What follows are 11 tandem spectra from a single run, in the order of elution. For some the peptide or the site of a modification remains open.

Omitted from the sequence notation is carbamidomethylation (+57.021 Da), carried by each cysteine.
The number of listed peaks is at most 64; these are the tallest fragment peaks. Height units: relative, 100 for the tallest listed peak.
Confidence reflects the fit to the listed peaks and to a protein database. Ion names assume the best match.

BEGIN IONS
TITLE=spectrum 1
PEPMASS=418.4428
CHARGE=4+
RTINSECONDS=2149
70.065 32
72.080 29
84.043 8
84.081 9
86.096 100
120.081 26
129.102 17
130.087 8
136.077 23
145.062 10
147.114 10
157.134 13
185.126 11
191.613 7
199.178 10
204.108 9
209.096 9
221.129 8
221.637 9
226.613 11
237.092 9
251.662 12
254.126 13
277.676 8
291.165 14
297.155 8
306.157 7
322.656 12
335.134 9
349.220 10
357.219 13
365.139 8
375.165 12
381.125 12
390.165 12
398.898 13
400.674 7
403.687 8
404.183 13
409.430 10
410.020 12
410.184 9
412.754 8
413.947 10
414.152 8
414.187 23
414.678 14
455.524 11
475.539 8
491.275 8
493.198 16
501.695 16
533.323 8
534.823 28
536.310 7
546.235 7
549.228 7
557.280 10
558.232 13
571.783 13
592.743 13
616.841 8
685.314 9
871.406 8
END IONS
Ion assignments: 147.11 is y1; 291.17 is y3; 365.14 is y7++; 501.70 is y9++; 558.23 is y10++; 136.08 is b2++; 129.10 is y1-H2O; 130.09 is y1-NH3; 549.23 is y10-H2O++; 592.74 is y11-H2O++; 254.13 is b2-NH3; 226.61 is b4-NH3++; 413.95 is parent-H2O++++; 414.19 is parent-NH3++++; 70.07 is Imm-P; 86.10 is Imm-L/I
Top hit: NRPTSISWDGLDSGK, carrying a potassium ion in place of a proton (+37.956 Da) at an undetermined site
Conf.: 35%
Observed mass: 1669.742 Da

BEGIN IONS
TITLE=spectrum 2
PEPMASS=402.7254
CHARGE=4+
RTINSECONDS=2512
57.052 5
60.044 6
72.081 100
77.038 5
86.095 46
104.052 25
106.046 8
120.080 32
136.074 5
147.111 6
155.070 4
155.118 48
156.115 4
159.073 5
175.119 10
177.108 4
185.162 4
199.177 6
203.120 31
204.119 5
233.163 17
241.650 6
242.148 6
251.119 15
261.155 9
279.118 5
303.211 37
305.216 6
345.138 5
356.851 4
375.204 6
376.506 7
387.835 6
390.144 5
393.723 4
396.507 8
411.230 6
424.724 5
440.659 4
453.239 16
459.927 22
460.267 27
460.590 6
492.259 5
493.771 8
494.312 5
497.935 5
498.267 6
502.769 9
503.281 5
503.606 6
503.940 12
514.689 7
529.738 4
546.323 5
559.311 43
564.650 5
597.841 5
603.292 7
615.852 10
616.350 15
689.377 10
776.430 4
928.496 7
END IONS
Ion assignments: no assignments
Top hit: unassigned
Observed mass: 1606.872 Da

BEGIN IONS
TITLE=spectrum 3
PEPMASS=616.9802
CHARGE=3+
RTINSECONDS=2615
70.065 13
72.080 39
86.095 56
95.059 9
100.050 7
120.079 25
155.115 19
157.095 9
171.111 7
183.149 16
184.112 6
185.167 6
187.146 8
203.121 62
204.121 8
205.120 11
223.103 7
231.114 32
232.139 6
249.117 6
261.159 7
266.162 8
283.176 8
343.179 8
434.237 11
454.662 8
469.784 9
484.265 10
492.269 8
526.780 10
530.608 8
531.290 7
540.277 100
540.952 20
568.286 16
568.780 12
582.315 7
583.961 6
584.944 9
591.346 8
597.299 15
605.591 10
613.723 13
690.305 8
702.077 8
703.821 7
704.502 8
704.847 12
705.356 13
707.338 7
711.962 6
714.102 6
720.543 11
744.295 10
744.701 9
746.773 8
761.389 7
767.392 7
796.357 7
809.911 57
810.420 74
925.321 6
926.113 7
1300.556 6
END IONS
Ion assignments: 232.14 is y2; 531.29 is y5; 568.29 is y10++; 704.85 is y12++; 761.39 is y13++; 809.91 is y14++; 540.28 is y14+++; 583.96 is y15+++; 231.11 is b2; 203.12 is a2; 70.07 is Imm-P; 72.08 is Imm-V; 86.10 is Imm-L/I
Top hit: VMPICLPSK(me)DYAEVGR
Conf.: 30%
Competing matches: VMPICLPSKD(me)YAEVGR (5%)
Observed mass: 1847.919 Da

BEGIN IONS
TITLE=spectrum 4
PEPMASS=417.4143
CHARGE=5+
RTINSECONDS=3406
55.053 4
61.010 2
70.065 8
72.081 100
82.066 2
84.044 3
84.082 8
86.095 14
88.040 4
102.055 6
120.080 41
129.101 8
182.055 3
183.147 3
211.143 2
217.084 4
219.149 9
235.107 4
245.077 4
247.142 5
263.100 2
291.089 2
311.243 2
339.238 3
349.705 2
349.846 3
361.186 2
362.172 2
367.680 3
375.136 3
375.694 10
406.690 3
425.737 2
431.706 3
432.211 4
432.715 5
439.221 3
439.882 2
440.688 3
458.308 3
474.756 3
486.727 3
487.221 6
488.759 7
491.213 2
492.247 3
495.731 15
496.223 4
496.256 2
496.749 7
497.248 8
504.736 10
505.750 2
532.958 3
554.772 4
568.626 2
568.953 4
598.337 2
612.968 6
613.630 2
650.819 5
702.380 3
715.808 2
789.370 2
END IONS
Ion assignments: no assignments
Top hit: no peptide assigned
Observed mass: 2082.035 Da

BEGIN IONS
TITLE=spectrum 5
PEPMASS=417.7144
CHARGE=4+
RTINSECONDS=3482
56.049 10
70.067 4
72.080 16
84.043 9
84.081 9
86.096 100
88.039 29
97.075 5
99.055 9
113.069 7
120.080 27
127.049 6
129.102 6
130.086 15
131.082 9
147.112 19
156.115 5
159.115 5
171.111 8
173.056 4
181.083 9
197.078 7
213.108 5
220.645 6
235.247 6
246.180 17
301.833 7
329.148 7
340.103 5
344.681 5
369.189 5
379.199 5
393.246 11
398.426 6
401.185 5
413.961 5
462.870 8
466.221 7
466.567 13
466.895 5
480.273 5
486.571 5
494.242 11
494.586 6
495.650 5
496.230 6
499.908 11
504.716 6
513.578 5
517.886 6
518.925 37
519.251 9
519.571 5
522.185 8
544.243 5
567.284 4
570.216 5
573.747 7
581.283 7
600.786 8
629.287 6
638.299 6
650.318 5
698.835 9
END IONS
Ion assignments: 147.11 is y1; 246.18 is y2; 393.25 is y3; 544.24 is y10++; 600.79 is y11++; 650.32 is y12++; 698.84 is y13++; 171.11 is b2; 129.10 is y1-H2O; 130.09 is y1-NH3; 72.08 is Imm-V; 84.04 is Imm-Q-NH3; 84.08 is Imm-K-NH3; 86.10 is Imm-L/I; 88.04 is Imm-D; 120.08 is Imm-F
Top hit: LGTPVLQALGDGDFVK plus a potassium ion in place of a proton (+37.956 Da), site not determined
Conf.: 90%
Taxon: Homo sapiens
Observed mass: 1666.828 Da

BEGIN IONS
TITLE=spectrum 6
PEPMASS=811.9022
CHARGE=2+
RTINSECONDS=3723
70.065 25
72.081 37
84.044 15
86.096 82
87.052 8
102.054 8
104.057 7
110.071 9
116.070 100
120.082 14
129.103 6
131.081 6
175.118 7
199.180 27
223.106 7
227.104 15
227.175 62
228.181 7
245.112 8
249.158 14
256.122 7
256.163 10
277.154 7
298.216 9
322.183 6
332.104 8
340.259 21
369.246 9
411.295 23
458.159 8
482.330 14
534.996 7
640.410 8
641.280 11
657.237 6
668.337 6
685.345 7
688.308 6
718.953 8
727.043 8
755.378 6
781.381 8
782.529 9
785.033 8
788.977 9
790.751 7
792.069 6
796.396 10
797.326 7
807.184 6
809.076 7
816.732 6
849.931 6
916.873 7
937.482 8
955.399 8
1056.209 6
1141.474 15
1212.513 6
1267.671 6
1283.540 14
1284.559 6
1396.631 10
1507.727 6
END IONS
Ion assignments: 116.07 is y1; 245.11 is y2; 657.24 is y6; 955.40 is y9; 1141.47 is y10; 1212.51 is y11; 1283.54 is y12; 1396.63 is y13; 227.18 is b2; 340.26 is b3; 411.30 is b4; 482.33 is b5; 1507.73 is b14; 227.10 is y2-H2O; 199.18 is a2; 256.16 is internal-IAA; 369.25 is internal-IIAA; 70.07 is Imm-P; 84.04 is Imm-E-H2O; 86.10 is Imm-L/I; 102.05 is Imm-E
Top hit: LIIAAWGQLTSSDEP with a sodium ion in place of a proton (+21.982 Da); the site is not settled
Conf.: 90%
Taxon: Homo sapiens
Observed mass: 1621.790 Da

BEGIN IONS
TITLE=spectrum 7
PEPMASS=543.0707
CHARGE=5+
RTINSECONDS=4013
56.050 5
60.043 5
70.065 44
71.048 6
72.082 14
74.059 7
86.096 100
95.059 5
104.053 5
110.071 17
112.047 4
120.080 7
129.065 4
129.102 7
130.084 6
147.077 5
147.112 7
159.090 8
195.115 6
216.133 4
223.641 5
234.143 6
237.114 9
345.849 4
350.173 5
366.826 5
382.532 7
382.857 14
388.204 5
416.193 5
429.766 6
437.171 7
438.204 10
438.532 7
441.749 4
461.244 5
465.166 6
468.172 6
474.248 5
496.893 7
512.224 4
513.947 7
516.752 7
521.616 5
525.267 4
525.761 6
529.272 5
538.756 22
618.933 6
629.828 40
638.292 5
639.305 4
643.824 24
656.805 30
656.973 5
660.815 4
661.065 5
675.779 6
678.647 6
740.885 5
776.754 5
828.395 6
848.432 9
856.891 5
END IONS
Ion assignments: 147.11 is y1; 74.06 is y1++; 234.14 is y2; 638.29 is y5; 848.43 is y7; 675.78 is y11++; 656.97 is y17+++; 129.07 is b2; 416.19 is b4; 529.27 is b5; 129.10 is y1-H2O; 130.08 is y1-NH3; 216.13 is y2-H2O; 60.04 is Imm-S; 70.07 is Imm-P; 86.10 is Imm-L/I; 104.05 is Imm-M; 110.07 is Imm-H; 159.09 is Imm-W
Top hit: AGWTIITPPTPIIPDDHPLWMSSK with a calcium ion in place of two protons (+37.947 Da) (unlocalised)
Conf.: 40%
Observed mass: 2710.317 Da

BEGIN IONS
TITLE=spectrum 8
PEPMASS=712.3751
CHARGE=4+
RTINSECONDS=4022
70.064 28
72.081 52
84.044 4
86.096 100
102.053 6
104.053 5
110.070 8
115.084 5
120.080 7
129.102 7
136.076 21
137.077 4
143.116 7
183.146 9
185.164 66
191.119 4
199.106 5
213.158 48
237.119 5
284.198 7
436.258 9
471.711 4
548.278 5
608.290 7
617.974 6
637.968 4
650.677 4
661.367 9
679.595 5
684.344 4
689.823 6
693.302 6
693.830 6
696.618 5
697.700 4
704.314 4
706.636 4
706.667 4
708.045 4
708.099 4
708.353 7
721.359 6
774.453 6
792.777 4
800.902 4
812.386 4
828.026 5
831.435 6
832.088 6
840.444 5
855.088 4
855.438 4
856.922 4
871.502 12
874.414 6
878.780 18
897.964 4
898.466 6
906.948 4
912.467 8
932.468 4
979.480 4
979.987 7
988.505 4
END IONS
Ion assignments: 548.28 is y5; 661.37 is y6; 774.45 is y7; 871.50 is y8; 436.26 is y8++; 831.44 is y23+++; 878.78 is y25+++; 213.16 is b2; 284.20 is b3; 988.51 is b19++; 129.10 is y1-H2O; 897.96 is b18-H2O++; 979.48 is b19-H2O++; 185.16 is a2; 70.06 is Imm-P; 72.08 is Imm-V; 84.04 is Imm-Q-NH3; 86.10 is Imm-L/I; 104.05 is Imm-M; 110.07 is Imm-H; 136.08 is Imm-Y; 898.47 is b18-H2O++ M+1; 979.99 is b19-H2O++ M+1
Top hit: IVAAGCIPLTLGGDHTITYPILQAMAK with a sodium ion in place of a proton (+21.982 Da) (unlocalised)
Conf.: 40%
Observed mass: 2845.471 Da

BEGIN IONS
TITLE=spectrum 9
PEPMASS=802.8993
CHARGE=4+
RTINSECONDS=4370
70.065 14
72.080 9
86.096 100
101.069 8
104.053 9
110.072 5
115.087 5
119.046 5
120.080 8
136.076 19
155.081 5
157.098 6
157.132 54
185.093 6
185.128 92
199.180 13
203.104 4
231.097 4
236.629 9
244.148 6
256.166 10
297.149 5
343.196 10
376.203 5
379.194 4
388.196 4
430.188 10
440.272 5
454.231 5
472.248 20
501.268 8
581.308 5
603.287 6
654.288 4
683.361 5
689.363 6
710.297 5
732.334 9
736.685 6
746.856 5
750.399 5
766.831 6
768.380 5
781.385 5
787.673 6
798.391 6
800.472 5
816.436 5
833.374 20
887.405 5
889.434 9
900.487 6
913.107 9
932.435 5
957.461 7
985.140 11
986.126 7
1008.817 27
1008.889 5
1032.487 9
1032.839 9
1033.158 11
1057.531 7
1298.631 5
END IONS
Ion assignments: no assignments
Top hit: no reliable match
Observed mass: 3207.568 Da

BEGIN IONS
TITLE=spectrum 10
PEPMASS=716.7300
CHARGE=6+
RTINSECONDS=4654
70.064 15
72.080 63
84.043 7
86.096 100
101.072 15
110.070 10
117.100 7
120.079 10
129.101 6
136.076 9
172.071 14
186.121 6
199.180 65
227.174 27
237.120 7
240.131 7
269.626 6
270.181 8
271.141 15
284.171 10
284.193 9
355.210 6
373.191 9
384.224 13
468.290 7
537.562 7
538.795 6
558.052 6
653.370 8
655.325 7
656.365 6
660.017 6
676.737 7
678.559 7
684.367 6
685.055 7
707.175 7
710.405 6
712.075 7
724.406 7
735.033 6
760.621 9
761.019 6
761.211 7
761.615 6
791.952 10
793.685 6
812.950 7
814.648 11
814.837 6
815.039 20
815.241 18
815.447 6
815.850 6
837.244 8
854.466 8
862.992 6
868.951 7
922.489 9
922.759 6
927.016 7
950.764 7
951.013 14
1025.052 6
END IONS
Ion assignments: 284.17 is y2; 355.21 is y3; 468.29 is y4; 653.37 is y6; 724.41 is y7; 791.95 is y15++; 862.99 is y17++; 927.02 is y18++; 227.17 is b2; 284.19 is b3; 1025.05 is b18++; 129.10 is y1-H2O; 199.18 is a2; 172.07 is internal-GN; 270.18 is internal-VVA; 271.14 is internal-GNV; 373.19 is internal-LVC; 384.22 is internal-LGNV; 70.06 is Imm-P; 72.08 is Imm-V; 84.04 is Imm-E-H2O; 86.10 is Imm-L/I; 110.07 is Imm-H; 120.08 is Imm-F; 136.08 is Imm-Y
Top hit: LLGNVLVCVLAHHFGK(me)EFTPPVQAAYQK(me)VVAGVANALAHK
Conf.: 25%
Competing matches: LLGNVLVCVLAHHFGKE(me)FTPPVQAAYQK(me)VVAGVANALAHK (5%)
Observed mass: 4294.336 Da

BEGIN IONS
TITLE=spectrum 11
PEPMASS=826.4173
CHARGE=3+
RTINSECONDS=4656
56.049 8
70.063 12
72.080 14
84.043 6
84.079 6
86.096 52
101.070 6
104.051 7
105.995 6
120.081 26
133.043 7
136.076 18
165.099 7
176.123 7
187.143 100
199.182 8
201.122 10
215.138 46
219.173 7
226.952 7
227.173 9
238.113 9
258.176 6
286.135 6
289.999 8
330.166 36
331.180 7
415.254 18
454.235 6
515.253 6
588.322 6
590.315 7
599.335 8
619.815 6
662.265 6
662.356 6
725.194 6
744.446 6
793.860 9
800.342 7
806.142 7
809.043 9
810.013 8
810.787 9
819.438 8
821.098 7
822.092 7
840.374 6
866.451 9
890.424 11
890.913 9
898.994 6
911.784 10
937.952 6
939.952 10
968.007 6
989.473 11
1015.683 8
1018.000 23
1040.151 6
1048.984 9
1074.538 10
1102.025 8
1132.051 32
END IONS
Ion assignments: 662.36 is y6; 866.45 is y8; 515.25 is y9++; 890.42 is y16++; 939.95 is y17++; 989.47 is y18++; 1018.00 is y19++; 1074.54 is y20++; 1132.05 is y21++; 215.14 is b2; 330.17 is b3; 599.34 is b6; 619.82 is y11-H2O++; 187.14 is a2; 201.12 is internal-VT; 72.08 is Imm-V; 84.04 is Imm-E-H2O; 86.10 is Imm-L/I; 104.05 is Imm-M; 120.08 is Imm-F; 136.08 is Imm-Y
Top hit: TIDIGVVTAEEALNYGFSGVMLR + a sodium ion in place of a proton (+21.982 Da) (site open)
Conf.: 40%
Observed mass: 2476.230 Da

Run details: In terms of species, the sample is from Homo sapiens. The study tests whether lysine acetylation and protein abundance differ in formalin-fixed paraffin-embedded kidney explant tissue from patients with diabetic kidney disease (n=5) compared with non-diabetic donors (n=7). Total proteome and acetyl-lysine immunoprecipitated peptides were profiled. The deposited runs are group-pooled samples acquired in MS/MS mode to build the peptide identification library. Sample details: material: kidney explant tissue (formalin-fixed paraffin-embedded); clinical group: non-diabetic control. The proteins were cleaved with trypsin. Precursors were fragmented using CID; instrument: 6550 iFunnel Q-TOF LC/MS.